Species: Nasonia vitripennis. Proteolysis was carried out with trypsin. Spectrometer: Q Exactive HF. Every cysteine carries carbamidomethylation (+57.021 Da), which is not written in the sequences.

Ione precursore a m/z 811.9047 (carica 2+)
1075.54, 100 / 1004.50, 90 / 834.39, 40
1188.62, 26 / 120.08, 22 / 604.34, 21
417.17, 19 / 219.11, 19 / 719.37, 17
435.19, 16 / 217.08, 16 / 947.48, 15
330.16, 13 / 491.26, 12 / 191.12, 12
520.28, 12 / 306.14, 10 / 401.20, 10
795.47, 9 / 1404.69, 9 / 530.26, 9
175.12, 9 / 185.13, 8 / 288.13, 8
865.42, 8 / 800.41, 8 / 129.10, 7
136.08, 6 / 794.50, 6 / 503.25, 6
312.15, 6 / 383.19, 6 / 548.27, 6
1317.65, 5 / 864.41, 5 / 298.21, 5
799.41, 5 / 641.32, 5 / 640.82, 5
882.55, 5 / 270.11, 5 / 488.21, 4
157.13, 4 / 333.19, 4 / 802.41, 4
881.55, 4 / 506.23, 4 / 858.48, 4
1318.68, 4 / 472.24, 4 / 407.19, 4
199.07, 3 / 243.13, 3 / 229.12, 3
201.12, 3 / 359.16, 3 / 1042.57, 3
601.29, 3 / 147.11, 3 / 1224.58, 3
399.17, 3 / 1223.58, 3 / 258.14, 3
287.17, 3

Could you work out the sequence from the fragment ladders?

Precursor m/z 811.9047, charge 2+, neutral mass 1621.795 Da.

Starting from water plus a proton (19.018), the y series reads from the C-terminus:
y1 175.12: +156.10 = R
y3 333.19: +158.07 = a gap (could be A + S, or G + T, in either order)
y5 491.26: +158.07 = a gap (could be A + S, or G + T, in either order)
y6 604.34: +113.08 = L/I
y7 719.37: +115.03 = D
y8 834.39: +115.02 = D
y9 947.48: +113.09 = L/I
y10 1004.50: +57.02 = G
y11 1075.54: +71.04 = A
y12 1188.62: +113.08 = L/I
y13 1317.65: +129.03 = E
y14 1404.69: +87.04 = S
From the final y ion to the full peptide (MH+): 218.11 = a gap (could be A + F, in either order)

b series | from N-terminus | start H+ (1.007):
b2 219.11: +218.10 = a gap (could be A + F, in either order)
b3 306.14: +87.03 = S
b4 435.19: +129.05 = E
b5 548.27: +113.08 = L/I

Result: (218.10 Da)SELAGLDDL(158.07 Da)(158.07 Da)R, incomplete where a mass is shown. Leu and Ile weigh the same, so both are written L.

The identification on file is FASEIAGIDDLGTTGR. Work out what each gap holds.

- FA: calculated 218.106, observed 218.10
- GT: calculated 158.069, observed 158.07
- TG: calculated 158.069, observed 158.07
Whole peptide: calculated 1621.795 Da, measured 1621.795.

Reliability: 99%
Peak labels:
1075.54 → y11
1004.50 → y10
834.39 → y8
1188.62 → y12
120.08 → Imm-F
604.34 → y6
417.17 → b4-H2O
219.11 → b2
719.37 → y7
435.19 → b4
217.08 → SE internal
947.48 → y9
330.16 → SEI internal
491.26 → y5
191.12 → a2
520.28 → a5
306.14 → b3
401.20 → ASEI internal
1404.69 → y14
530.26 → b5-H2O
175.12 → y1
185.13 → IA internal
288.13 → b3-H2O
312.15 → SEI-H2O internal
548.27 → b5
1317.65 → y13
157.13 → IA-CO internal
333.19 → y3
407.19 → a4
199.07 → SE-H2O internal
243.13 → EI internal
229.12 → ID internal
201.12 → ID-CO internal
601.29 → b6-H2O